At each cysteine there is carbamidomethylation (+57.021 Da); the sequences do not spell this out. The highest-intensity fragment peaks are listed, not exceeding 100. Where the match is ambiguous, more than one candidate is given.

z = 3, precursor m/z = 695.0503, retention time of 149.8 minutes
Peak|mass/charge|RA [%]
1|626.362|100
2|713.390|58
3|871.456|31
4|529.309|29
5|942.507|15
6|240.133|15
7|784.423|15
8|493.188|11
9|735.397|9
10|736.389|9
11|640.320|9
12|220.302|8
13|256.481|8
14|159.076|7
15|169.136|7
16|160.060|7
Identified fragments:
159.076 → AS internal
240.133 → b3-H2O
529.309 → y5
626.362 → y6
713.390 → y7
784.423 → y8
871.456 → y9
942.507 → y10
Possible identities:
1) GSIPTSLTALSLASASPPLSGR, 90%
Formula: C90H155N25O31
Precursor error: -1.4 ppm
Protein match: Liprin-alpha 4 (Ppfia4, B8QI36)
Protein positions: 626-647
Taxon: Mus musculus
Neutral mass: 2082.129 Da
Order not fixed by the main ion series: G1-L12, P18-R22

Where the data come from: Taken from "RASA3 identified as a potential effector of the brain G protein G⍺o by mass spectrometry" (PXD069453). In terms of species, the sample is from Mus musculus. The digestion used trypsin. Fragment spectra were generated by HCD and measured on Q Exactive Plus.